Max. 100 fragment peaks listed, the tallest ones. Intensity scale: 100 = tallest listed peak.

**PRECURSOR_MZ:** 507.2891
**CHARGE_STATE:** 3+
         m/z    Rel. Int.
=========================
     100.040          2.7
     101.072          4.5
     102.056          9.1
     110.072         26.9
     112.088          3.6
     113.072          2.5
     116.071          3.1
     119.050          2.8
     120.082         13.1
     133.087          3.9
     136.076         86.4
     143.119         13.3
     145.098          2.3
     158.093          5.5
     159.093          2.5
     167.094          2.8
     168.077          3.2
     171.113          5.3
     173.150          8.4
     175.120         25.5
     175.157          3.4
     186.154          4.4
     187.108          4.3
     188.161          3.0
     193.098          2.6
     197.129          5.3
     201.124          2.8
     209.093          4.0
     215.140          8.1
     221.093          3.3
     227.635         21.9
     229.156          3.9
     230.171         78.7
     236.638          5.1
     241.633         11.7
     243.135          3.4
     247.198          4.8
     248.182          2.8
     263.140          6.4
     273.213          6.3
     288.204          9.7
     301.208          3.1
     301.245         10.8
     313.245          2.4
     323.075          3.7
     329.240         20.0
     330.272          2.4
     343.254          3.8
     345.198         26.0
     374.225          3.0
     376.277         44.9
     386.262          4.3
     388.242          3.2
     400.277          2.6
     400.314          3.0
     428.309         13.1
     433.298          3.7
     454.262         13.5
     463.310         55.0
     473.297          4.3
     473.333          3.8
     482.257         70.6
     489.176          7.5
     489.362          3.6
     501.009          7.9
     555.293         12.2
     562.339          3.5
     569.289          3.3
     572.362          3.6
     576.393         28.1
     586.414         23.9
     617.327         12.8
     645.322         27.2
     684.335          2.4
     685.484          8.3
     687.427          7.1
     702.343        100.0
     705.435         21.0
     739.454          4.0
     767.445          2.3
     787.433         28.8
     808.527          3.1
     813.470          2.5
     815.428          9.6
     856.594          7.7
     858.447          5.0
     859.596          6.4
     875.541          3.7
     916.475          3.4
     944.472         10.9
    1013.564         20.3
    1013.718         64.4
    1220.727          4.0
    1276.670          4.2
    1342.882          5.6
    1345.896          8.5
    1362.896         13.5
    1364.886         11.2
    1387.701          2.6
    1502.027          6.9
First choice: [TMT6plex]-DHYGIELSK[TMT6plex]
How sure: 0.99
Modifications: a TMT 6/10/11-plex tag on the N-terminus and a TMT 6/10/11-plex tag on K9
Chemical formula: C63[13C]8H112N14[15N]2O20
Calculated monoisotopic mass: 1518.8448 Da
Precursor mass error: +0.4 ppm
Cleavages seen: 8 of 8
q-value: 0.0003
Neutral mass: 1518.845 Da
Termini: one end was not made by the enzyme
Residues the ladder does not order: none
Peak annotations:
102.056 → imm E
110.072 → imm H
136.076 → imm Y
143.119 → internal GI-CO
171.113 → internal GI
193.098 → internal YG-CO
201.124 → internal LS
215.140 → internal IE-CO
221.093 → internal YG
230.171 → intact tag
241.633 → b_2(2+)
243.135 → internal IE
345.198 → b_1
376.277 → y_1
454.262 → a_2
463.310 → y_2
482.257 → b_2
576.393 → y_3
617.327 → a_3
645.322 → b_3
684.335 → b_4-H2O
687.427 → y_4-H2O
702.343 → b_4
705.435 → y_4
787.433 → a_5
815.428 → b_5
875.541 → y_6
916.475 → a_6
944.472 → b_6

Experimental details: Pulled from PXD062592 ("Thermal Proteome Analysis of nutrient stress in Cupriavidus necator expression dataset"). The sample analysed here came from Cupriavidus necator H16. The protease used was trypsin. Spectra were acquired on Q Exactive. Charge deconvolution was applied to those fragments whose charge was readable.